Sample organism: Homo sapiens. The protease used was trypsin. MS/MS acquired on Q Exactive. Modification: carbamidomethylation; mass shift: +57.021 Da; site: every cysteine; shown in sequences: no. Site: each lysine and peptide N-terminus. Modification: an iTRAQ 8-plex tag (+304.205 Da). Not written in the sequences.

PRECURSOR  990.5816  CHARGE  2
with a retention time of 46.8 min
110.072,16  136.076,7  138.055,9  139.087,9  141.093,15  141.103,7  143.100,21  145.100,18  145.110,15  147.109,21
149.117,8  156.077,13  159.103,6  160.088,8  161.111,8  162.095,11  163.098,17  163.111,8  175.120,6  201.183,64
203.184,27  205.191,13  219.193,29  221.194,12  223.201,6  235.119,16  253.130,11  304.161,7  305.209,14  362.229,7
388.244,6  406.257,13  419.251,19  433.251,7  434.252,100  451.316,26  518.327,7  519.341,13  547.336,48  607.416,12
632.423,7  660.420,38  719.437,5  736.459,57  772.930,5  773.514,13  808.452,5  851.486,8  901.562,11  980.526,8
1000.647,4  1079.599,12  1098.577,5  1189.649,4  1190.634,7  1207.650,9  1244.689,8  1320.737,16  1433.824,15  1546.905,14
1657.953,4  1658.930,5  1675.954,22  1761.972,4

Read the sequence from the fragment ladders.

In neutral form, the 2+ precursor at m/z 990.5816 has a mass of 1979.149 Da.

y ions in order from the C-terminus, measured from water plus a proton (19.018):
y1 451.316: +432.298 = K(+304.21)
y2 607.416: +156.100 = R
y3 736.459: +129.043 = E
y4 851.486: +115.027 = D
y5 980.526: +129.040 = E
y6 1079.599: +99.073 = V
y7 1207.650: +128.051 = Q
y8 1320.737: +113.087 = L/I
y9 1433.824: +113.087 = L/I
y10 1546.905: +113.081 = L/I
Remainder from the last y ion to MH+: 433.25 = E with the terminal +304.21

From the N-terminus, the b series, with one proton (1.007) as its origin:
b1 434.252: +433.245 = E with the terminal +304.21
b2 547.336: +113.084 = L/I
b3 660.420: +113.084 = L/I
b5 901.562: +241.142 = tentatively L/I + Q, order unknown
b? 1244.689: +343.127 = an unassigned stretch
Interval from the last b ion to the full peptide (MH+ less H2O): 717.46 = an unassigned stretch

The peptide that matches is EILLQVEDERK, with a calculated mass of 1979.151 Da. Telling L from I takes more than these masses.

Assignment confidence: 99%
Ion assignments:
ion	m/z
cleaved tag	305.209
a1	406.257
b1	434.252
y1	451.316
a2	519.341
b2	547.336
y2	607.416
a3	632.423
b3	660.420
y3-NH3	719.437
y3	736.459
y4	851.486
b5	901.562
y5	980.526
y6	1079.599
y7-H2O	1189.649
y7-NH3	1190.634
y7	1207.650
b8	1244.689
y8	1320.737
y9	1433.824
y10	1546.905